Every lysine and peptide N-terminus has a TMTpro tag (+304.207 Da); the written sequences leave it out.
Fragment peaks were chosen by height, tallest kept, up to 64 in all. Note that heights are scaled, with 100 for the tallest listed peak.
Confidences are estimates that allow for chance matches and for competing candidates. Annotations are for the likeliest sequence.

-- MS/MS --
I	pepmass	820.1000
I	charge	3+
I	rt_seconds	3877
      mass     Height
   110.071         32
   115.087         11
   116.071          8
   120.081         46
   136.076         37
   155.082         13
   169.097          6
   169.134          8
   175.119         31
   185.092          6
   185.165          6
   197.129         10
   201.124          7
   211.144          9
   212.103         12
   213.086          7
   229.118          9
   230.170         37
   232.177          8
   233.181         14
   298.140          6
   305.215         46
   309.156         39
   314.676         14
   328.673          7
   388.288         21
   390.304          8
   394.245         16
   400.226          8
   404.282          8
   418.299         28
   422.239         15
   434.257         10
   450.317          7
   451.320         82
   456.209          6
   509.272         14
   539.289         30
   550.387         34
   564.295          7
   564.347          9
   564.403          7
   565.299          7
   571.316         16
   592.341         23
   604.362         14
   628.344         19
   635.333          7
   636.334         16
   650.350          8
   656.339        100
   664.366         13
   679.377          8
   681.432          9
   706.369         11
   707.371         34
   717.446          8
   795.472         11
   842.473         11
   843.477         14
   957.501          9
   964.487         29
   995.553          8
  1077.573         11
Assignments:
b3 656.34
y1 451.32
whole tag 305.22
immonium F 120.08
internal PPN 309.16
y2 550.39
b6 964.49
b3-CH4SO 592.34
a3 628.34
internal PPNI 422.24
b2 509.27
b7 1077.57
y4 795.47
y3 681.43
y6 995.55
internal PPNIVE 650.35
Ranking:
1. M[+15.9949]GFPPNIVESAAENMVK [almost certain]
Mods: oxidation on M1 | Monoisotopic mass: 2457.2893 Da | Precursor error: -4.5 ppm | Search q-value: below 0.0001 | Protein match: Succinate--CoA ligase [ADP-forming] subunit beta, mitochondrial (SUCLA2, Q9P2R7) | Precursor neutral mass: 2457.278 Da | Stretches of unproven order: M1-G2, P4-N6, V8-A11, A12-E13

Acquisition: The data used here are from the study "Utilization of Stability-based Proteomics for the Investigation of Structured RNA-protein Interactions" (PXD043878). Sample origin: Homo sapiens. The sample: strain: LNCaP; material: nuclear lysate. The peptides come from proteins digested with trypsin. Tandem mass spectra were obtained on Orbitrap Exploris 480 by means of HCD fragmentation.